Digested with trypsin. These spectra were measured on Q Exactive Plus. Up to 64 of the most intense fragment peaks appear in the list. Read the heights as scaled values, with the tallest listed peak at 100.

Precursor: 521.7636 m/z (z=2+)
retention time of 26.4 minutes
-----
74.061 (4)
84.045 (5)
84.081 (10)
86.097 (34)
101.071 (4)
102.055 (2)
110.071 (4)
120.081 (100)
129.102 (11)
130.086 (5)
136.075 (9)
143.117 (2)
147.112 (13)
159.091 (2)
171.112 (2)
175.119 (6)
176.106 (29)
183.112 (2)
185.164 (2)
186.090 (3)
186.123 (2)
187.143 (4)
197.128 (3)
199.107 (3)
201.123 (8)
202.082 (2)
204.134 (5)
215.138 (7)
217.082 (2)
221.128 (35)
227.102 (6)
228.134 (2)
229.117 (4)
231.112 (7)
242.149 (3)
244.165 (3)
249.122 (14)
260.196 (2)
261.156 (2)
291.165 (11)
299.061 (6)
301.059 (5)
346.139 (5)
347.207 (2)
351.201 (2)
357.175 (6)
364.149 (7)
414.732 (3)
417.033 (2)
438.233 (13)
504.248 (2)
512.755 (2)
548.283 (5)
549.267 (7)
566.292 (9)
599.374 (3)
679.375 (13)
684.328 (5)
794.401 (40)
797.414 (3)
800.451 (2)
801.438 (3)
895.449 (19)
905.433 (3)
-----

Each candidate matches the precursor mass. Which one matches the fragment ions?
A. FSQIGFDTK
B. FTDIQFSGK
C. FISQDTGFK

B fits best. How many b and y ions match? 2 for A, 10 for B and 4 for C.

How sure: almost certain
Peaks accounted for: 147.112: y1, 204.134: y2, 291.165: y3, 438.233: y4, 566.292: y5, 679.375: y6, 794.401: y7, 895.449: y8, 249.122: b2, 364.149: b3, 129.102: y1-H2O, 130.086: y1-NH3, 186.123: y2-H2O, 548.283: y5-H2O, 549.267: y5-NH3, 231.112: b2-H2O, 346.139: b3-H2O, 221.128: a2, 512.755: prec-H2O 2+, 201.123: internal DI-CO, 217.082: internal TD, 229.117: internal DI, 242.149: internal IQ, 357.175: internal DIQ, 74.061: imm. T, 84.045: imm. Q-NH3, 84.081: imm. K-NH3, 86.097: imm. L/I, 101.071: imm. Q, 120.081: imm. F